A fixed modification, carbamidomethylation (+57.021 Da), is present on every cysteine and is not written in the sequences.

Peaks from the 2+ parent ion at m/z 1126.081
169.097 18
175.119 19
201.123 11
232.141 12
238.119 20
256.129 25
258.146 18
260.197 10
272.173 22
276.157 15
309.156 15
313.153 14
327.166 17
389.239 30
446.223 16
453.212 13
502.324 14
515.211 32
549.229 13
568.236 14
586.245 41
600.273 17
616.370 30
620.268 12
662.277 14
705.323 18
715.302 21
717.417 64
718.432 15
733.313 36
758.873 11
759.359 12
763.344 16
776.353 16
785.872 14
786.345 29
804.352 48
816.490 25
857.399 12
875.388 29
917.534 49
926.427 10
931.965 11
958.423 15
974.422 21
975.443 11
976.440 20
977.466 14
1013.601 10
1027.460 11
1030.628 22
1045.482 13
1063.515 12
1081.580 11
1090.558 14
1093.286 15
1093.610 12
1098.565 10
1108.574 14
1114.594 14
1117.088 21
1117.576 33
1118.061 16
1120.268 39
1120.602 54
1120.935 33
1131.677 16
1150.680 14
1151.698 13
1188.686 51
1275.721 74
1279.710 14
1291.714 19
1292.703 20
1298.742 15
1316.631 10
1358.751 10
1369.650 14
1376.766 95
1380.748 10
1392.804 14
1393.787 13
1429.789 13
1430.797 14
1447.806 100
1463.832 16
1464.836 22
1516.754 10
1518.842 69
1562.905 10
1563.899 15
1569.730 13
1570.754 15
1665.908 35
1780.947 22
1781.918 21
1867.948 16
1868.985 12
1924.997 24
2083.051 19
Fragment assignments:
y14: 1447.806
y13: 1376.766
y12: 1275.721
y15: 1518.842
y6: 717.417
y11: 1188.686
y8: 917.534
b9: 804.352
b7: 586.245
b8: 733.313
y16: 1665.908
precursor-NH3 2+: 1117.576
int. PSAGSD: 515.211
y5: 616.370
y3: 389.239
b9-H2O: 786.345
b10: 875.388
y7: 816.490
b3: 256.129
y19: 1924.997
y9: 1030.628
y17: 1780.947
b8-H2O: 715.302
precursor-H2O 2+: 1117.088
b3-H2O: 238.119
b11: 976.440
y21: 2083.051
a8: 705.323
y2-H2O: 258.146
b2: 169.097
b4: 327.166
y10: 1131.677
y18: 1867.948
b4-H2O: 309.156
b11-H2O: 958.423
y2: 276.157
y22 2+: 1090.558
b7-H2O: 568.236
y14-NH3: 1430.797
y4: 502.324
int. PSAG: 313.153
b6-H2O: 453.212
y14-H2O: 1429.789
int. TV: 201.123
y13-H2O: 1358.751
b17-H2O: 1516.754
b15-H2O: 1316.631
y9-NH3: 1013.601
Peptide call: APSAGSDFAATSGTLTVTNLLEK
Certainty: 99%
Formula: C97H159N25O36 | Calculated monoisotopic mass: 2250.1380 Da | Protein: ATPase family gene 2 protein homolog A (AFG2A, Q8NB90) | Position in protein: 32-54 | Organism: Homo sapiens | Order taken from the database: E22-K23

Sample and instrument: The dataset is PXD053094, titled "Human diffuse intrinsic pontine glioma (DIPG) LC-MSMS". Source organism: Homo sapiens. Experimental condition: material: anti-Flag immunoprecipitate from whole-cell lysate; extract: Flag affinity pull-down, SDS-PAGE gel bands. Proteins were digested with trypsin. Recorded with HCD fragmentation (instrument: Q Exactive HF).